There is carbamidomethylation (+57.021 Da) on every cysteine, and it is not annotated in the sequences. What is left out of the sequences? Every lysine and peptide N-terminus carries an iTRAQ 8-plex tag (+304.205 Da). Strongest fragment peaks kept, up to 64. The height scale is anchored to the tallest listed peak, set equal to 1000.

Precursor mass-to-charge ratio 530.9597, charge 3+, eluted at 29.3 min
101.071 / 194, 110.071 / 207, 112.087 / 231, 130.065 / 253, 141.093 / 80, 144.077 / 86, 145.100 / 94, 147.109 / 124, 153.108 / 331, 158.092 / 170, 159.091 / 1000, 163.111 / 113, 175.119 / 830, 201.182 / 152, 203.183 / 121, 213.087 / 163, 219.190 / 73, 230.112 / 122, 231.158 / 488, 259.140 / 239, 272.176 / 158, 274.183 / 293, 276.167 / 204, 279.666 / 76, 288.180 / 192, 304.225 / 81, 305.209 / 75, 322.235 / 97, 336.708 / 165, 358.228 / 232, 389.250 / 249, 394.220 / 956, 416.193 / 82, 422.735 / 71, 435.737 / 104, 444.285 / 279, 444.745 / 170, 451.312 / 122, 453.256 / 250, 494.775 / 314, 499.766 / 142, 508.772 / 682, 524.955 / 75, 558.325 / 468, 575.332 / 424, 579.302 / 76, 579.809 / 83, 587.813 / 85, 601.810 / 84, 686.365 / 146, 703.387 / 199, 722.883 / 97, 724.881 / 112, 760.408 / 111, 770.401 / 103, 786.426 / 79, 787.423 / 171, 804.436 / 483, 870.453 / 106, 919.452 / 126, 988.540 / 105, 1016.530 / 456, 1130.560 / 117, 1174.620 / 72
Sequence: RNPDTQWITR, probability 99%
Mods: only the fixed ones
Chemical formula: C62[13C]7H111N22[15N]O20
Monoisotopic mass: 1589.8581 Da
Precursor error: -0.5 ppm
Source protein: Ribosomal protein L15 (RPL15, A0A452ELX4)
Position in protein: 144-153
Protein's organism: Capra hircus
Ion assignments:
101.071 / 194 "immonium Q", 110.071 / 207 "?", 112.087 / 231 "immonium R-NH3", 130.065 / 253 "?", 141.093 / 80 "?", 144.077 / 86 "?", 145.100 / 94 "?", 147.109 / 124 "?", 153.108 / 331 "?", 158.092 / 170 "y1-NH3", 159.091 / 1000 "immonium W", 163.111 / 113 "?", 175.119 / 830 "y1", 201.182 / 152 "?", 203.183 / 121 "?", 213.087 / 163 "int PD", 219.190 / 73 "?", 230.112 / 122 "int TQ", 231.158 / 488 "b1^2", 259.140 / 239 "y2-NH3", 272.176 / 158 "?", 274.183 / 293 "?", 276.167 / 204 "y2", 279.666 / 76 "b2-NH3^2", 288.180 / 192 "b2^2", 304.225 / 81 "?", 305.209 / 75 "?", 322.235 / 97 "?", 336.708 / 165 "b3^2", 358.228 / 232 "?", 389.250 / 249 "y3", 394.220 / 956 "b4^2", 416.193 / 82 "int TQW", 422.735 / 71 "?", 435.737 / 104 "b5-H2O^2", 444.285 / 279 "?", 444.745 / 170 "b5^2", 451.312 / 122 "?", 453.256 / 250 "?", 494.775 / 314 "?", 499.766 / 142 "b6-H2O^2", 508.772 / 682 "b6^2", 524.955 / 75 "prec-H2O^3", 558.325 / 468 "b2-NH3", 575.332 / 424 "y4", 579.302 / 76 "?", 579.809 / 83 "?", 587.813 / 85 "?", 601.810 / 84 "b7^2", 686.365 / 146 "y5-NH3", 703.387 / 199 "y5", 722.883 / 97 "?", 724.881 / 112 "?", 760.408 / 111 "?", 770.401 / 103 "b4-NH3", 786.426 / 79 "y6-H2O", 787.423 / 171 "b4", 804.436 / 483 "y6", 870.453 / 106 "?", 919.452 / 126 "y7", 988.540 / 105 "a6", 1016.530 / 456 "b6", 1130.560 / 117 "y9", 1174.620 / 72 "?"

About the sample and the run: The sample is from Capra hircus. The sample: strain: Anhui white goat; material: ovary; itraq mix: prepubertal and pubertal ovaries. Peptides were produced with trypsin as the protease. Instrument: Q Exactive HF.